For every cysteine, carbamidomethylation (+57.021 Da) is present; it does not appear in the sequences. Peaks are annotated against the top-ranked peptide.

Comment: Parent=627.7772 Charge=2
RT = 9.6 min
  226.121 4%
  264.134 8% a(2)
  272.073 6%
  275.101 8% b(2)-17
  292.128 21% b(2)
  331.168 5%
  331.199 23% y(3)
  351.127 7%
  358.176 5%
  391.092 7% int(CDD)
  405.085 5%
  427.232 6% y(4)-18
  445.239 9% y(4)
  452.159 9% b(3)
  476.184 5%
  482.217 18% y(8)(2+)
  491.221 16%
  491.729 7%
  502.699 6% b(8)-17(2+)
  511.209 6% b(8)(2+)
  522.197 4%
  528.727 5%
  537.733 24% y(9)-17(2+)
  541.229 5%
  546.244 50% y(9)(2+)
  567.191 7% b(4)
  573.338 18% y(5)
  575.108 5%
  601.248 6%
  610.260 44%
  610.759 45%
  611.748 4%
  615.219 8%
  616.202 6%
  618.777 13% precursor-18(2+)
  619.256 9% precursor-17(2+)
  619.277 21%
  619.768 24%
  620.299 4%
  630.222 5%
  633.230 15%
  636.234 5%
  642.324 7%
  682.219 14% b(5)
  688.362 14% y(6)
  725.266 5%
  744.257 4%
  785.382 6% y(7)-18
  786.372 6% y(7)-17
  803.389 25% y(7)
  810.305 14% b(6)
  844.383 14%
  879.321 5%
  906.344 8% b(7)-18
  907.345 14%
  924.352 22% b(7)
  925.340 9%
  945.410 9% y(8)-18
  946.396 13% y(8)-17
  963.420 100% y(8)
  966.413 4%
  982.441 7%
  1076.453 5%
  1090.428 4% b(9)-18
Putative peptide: YQCDDKNPSK
Certainty: secure, 99%
Close rivals: none
Modifications: only the fixed ones
Monoisotopic mass: 1253.5347 Da
Explained intensity: 58%
Residues the ladder does not order: S9-K10

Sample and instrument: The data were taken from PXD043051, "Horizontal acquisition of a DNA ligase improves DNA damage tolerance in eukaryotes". Sample from Adineta vaga. Sample conditions: material: whole animal soluble protein extract. Protease: trypsin. MS used: timsTOF Pro.